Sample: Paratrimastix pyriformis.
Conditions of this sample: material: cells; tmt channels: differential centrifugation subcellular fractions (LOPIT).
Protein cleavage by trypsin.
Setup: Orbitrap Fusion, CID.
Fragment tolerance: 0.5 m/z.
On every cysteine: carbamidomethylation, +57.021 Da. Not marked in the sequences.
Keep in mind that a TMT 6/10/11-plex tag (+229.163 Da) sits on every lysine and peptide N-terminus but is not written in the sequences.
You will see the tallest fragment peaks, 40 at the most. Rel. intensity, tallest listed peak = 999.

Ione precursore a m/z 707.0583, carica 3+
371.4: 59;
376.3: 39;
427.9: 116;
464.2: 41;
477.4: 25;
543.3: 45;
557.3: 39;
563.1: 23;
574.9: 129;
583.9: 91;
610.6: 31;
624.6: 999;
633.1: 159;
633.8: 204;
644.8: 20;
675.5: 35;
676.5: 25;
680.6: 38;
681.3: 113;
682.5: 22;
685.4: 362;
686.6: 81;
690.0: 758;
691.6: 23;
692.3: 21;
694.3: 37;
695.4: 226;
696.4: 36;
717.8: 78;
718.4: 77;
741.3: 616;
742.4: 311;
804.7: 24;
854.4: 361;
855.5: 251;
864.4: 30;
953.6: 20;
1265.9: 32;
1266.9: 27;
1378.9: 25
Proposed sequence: EVVQPPEGTVIPTPAEAR (confidence 90%)
Mods: only the fixed ones; Precursor mass error: +0.3 ppm; Protein: N-alpha-acetyltransferase 25 (PAPYR_5013, A0ABQ8UIZ6); Organism: Paratrimastix pyriformis; Precursor neutral mass: 2118.153 Da; Residues whose order the peaks leave open: E1-V3, P5-T9, P12-T13, P14-R18
Interpreted peaks:
- 371.4: y7²⁺
- 427.9: y8²⁺
- 477.4: y9²⁺
- 543.3: y5
- 557.3: b3
- 574.9: b9-H2O²⁺
- 583.9: b9²⁺
- 624.6: b10-H2O²⁺
- 633.8: b10²⁺
- 681.3: b11-H2O²⁺ or b11-NH3²⁺
- 685.4: b4
- 686.6: b4+i
- 690.0: b11²⁺
- 717.8: y14²⁺
- 741.3: y7
- 742.4: y7+i
- 854.4: y8
- 855.5: y8+i
- 953.6: y9
- 1378.9: b11